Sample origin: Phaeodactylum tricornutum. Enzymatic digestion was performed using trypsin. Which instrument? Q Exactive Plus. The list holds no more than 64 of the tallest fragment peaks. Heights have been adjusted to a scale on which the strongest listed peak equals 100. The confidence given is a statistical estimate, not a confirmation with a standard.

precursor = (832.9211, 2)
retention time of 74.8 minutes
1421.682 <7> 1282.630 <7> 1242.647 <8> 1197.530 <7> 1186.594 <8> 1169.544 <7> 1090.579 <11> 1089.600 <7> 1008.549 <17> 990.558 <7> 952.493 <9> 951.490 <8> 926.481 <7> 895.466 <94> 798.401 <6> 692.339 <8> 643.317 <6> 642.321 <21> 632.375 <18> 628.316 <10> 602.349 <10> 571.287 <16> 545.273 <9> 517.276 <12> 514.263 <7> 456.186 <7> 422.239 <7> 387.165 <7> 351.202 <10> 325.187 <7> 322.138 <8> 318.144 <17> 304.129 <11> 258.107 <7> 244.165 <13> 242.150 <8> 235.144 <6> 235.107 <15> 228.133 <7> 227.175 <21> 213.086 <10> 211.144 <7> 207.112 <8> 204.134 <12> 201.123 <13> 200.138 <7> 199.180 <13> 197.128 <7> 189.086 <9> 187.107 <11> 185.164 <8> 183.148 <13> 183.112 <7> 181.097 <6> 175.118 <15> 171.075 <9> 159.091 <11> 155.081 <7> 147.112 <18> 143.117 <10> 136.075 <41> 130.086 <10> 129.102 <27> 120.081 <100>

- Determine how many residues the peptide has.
  Length: 16 residues.

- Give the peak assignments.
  {"147.112": "y(1)", "204.134": "y(2)", "351.202": "y(3)", "514.263": "y(4)", "571.287": "y(5)", "642.321": "y(6)", "895.466": "y(9)", "1008.549": "y(10)", "1242.647": "y(12)", "189.086": "b(2)", "129.102": "y(1)-H2O", "130.086": "y(1)-NH3", "187.107": "y(2)-NH3", "171.075": "b(2)-H2O", "318.144": "b(3)-H2O", "155.081": "PG internal", "183.148": "LP-CO internal", "207.112": "FS-CO internal", "211.144": "LP internal", "228.133": "GVA internal", "235.107": "FS internal", "304.129": "FSS-H2O internal", "322.138": "FSS internal", "325.187": "PGVA internal", "545.273": "PGVAGY internal", "120.081": "F immonium", "136.075": "Y immonium"}

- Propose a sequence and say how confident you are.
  {"STFSSFLPGVAGYFGK": "firm"}

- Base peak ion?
  m/z: 120.081 | Ion: F immonium | Description: the immonium ion of phenylalanine

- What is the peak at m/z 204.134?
  The peak at m/z 204.134 comes from y(2), that is, the last 2 residues (GK), charge 1+.